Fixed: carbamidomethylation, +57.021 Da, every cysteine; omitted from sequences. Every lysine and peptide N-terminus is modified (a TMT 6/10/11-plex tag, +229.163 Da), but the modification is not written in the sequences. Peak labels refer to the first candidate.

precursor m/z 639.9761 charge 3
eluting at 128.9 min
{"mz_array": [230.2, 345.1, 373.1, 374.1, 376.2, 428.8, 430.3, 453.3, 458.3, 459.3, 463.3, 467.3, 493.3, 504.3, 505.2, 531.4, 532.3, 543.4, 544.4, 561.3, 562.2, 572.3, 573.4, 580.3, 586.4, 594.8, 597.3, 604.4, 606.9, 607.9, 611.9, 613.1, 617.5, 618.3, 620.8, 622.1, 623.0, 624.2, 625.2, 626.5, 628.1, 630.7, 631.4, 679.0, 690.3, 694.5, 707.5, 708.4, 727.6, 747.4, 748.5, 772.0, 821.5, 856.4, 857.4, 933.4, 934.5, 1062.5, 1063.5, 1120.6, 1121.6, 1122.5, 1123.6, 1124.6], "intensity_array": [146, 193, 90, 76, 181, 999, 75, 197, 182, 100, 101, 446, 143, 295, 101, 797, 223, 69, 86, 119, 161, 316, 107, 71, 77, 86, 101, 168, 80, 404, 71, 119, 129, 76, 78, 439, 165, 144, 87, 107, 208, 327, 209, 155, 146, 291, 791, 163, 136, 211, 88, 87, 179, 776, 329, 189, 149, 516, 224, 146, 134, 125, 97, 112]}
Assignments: y7²⁺ 428.8 | a2 463.3 | b6²⁺ 467.3 | y8²⁺ 493.3 | y4 or b7²⁺ 531.4 | b3 562.2 | b8²⁺ 580.3 | y9²⁺ 586.4 | y11²⁺ 679.0 | b4 690.3 | b10²⁺ 694.5 | b5 747.4 | b5 iso1 748.5 | y7 856.4 | y7 iso1 857.4 | b6 933.4 | b7 1062.5 | b7 iso1 1063.5
Best match: CTAQGWEPEVPCVR
Confidence in the match: very high
Modified residues: only the fixed ones; Chemical formula: C79[13C]4H129N22[15N]O25S2; Mass error: -0.6 ppm; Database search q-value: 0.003; Order taken from the database: C1-A3, E9-V10, P11-R14

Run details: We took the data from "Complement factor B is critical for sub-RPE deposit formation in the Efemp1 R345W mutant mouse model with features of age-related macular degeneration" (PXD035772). Taxon: Mus musculus. The peptides come from proteins digested with trypsin. MS2 spectra: CID, acquired on Orbitrap Fusion Lumos. Low-resolution MS/MS; allow 0.5 m/z on fragment masses.